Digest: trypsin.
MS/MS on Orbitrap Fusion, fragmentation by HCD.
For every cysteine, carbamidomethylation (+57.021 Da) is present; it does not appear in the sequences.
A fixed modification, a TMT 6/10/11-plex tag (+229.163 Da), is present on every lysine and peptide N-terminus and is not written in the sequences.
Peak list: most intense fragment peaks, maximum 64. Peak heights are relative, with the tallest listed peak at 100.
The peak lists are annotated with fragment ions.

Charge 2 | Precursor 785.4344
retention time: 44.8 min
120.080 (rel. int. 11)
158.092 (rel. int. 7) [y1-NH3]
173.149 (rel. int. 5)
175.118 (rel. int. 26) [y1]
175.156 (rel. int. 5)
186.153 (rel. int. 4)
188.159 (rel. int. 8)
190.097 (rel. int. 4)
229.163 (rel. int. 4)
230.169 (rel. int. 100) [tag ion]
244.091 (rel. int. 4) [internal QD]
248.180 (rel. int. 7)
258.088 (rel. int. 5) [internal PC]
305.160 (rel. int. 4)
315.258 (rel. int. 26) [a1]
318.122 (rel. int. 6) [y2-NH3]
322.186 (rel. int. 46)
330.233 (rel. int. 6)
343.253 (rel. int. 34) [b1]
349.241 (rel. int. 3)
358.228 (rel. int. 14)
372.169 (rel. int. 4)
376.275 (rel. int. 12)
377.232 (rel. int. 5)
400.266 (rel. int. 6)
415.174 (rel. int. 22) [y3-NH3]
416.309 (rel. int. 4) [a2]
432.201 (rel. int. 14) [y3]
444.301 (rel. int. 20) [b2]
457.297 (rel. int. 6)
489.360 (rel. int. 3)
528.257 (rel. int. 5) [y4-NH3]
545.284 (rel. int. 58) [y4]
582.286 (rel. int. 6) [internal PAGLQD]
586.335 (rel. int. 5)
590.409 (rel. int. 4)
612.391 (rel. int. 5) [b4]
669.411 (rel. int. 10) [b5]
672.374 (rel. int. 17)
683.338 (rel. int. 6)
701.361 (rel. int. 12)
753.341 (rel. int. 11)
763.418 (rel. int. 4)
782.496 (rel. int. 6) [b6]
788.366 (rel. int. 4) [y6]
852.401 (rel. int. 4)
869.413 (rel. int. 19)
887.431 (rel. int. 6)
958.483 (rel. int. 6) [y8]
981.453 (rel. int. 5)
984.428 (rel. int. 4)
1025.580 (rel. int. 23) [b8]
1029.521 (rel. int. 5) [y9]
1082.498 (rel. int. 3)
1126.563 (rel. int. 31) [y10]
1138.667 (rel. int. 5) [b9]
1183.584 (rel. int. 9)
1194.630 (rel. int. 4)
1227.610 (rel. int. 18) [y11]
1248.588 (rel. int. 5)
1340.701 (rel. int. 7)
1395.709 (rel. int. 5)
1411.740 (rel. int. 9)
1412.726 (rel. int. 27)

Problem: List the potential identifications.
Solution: ITPAGLQDLPCR
Confidence in the match: almost certain, 99%

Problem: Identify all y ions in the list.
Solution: y1, y3, y4, y6, y8, y9, y10 and y11.

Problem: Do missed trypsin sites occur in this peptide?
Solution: Count: 0.

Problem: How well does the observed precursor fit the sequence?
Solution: m/z calculated: 785.4347. Resulting error: -0.3 ppm.